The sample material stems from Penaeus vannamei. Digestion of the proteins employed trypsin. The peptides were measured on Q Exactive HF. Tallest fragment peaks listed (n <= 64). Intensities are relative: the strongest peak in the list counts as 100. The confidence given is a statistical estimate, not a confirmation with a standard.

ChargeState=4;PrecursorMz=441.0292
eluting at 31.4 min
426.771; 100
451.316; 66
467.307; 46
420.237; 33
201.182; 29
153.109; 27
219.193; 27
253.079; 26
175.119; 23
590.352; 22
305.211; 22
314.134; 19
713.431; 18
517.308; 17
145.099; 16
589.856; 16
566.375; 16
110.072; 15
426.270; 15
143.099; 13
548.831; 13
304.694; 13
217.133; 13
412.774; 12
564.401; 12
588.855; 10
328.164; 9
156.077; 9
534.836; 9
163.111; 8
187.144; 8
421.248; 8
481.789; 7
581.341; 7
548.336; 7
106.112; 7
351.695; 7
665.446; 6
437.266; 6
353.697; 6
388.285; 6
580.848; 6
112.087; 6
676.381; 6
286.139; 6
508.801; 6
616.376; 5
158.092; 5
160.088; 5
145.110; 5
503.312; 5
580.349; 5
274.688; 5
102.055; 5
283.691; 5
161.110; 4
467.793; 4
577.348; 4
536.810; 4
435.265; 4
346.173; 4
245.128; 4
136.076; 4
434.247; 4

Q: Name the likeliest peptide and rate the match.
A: [iTRAQ8plex]-DK[iTRAQ8plex]PFTIK[iTRAQ8plex] (98%)

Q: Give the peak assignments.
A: 426.771 [b2(2+)] | 451.316 [y1] | 420.237 [b1] | 590.352 [b5-H2O(2+)] | 305.211 [intact tag] | 548.831 [b4(2+)] | 564.401 [y2] | 328.164 [int(PFT-H2O)] | 665.446 [y3] | 346.173 [int(PFT)]

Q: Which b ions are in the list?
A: b1, b2 and b4.